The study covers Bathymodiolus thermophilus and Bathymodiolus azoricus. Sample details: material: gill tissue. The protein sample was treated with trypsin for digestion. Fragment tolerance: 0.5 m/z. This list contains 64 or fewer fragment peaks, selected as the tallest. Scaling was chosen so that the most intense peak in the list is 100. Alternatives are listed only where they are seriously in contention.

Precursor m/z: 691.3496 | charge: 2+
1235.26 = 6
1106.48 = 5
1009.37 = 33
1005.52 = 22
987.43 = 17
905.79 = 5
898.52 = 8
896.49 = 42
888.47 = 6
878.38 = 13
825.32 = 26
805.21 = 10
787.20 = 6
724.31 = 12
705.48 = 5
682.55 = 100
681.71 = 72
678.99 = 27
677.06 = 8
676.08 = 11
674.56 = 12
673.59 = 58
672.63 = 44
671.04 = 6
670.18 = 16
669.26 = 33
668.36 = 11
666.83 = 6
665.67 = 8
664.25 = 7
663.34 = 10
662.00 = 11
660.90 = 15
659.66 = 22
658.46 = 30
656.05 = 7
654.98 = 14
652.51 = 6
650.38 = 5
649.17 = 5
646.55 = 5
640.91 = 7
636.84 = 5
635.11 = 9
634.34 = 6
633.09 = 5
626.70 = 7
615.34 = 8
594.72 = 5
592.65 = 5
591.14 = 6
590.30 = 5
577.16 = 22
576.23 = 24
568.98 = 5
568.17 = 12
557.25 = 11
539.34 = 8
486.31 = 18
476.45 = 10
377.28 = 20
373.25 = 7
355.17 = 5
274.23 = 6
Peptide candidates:
1. SGEVLATM[+15.9949]TVTEK: 99%
PTMs: oxidation on M8
Calculated monoisotopic mass: 1380.6806 Da
Precursor mass error: +2.9 ppm
Explained intensity: 41%
Stretches of unproven order: S1-E3, E12-K13
Annotated peaks:
y3	377.28
y4	476.45
y6	724.31
y7	825.32
y8	896.49
y9	1009.37
b3	274.23
b4	373.25
b5	486.31
b6	557.25
b7	658.46
b8	805.21
b10	1005.52
b11	1106.48
b4-H2O	355.17
b6-H2O	539.34
b9-H2O	888.47
b10-H2O	987.43
y8-H2O or a9	878.38
precursor-H2O++	682.55